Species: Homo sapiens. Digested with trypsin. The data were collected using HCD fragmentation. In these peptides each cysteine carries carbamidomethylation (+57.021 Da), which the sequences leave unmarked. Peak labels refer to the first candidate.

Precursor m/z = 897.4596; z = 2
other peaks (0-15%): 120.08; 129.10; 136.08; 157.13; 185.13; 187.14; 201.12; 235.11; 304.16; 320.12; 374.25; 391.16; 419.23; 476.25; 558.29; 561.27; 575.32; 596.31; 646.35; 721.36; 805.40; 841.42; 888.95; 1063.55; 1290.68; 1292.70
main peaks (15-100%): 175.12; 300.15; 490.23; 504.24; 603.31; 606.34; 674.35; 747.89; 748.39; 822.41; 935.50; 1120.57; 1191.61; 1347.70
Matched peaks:
120.08	F immonium
157.13	a2+
175.12	y1+
185.13	b2+
300.15	b3+
304.16	int FGV
320.12	int DFG
374.25	y3+
476.25	a5+
504.24	b5+
575.32	a6+
596.31	y11++
603.31	b6+
606.34	y5+
646.35	a7+
674.35	b7+
721.36	y6+
747.89	y14++
748.39	y14++ isotope
805.40	y15++
822.41	y7+
841.42	b9-H2O+
888.95	parent-NH3++
935.50	y8+
1063.55	y9+
1120.57	y10+
1191.61	y11+
1290.68	y12+
1347.70	y13+
Peptide candidates:
#1 LADFGVAGQLTDTMAKR, probability 99%
Chemical formula: C77H128N22O25S; Calculated monoisotopic mass: 1792.9142 Da; Error: -5.3 ppm; Matched intensity: 88%; Bonds covered: 13 of 16; Precursor neutral mass: 1792.905 Da; Residues the ladder does not order: L1-A2, T13-M14, A15-K16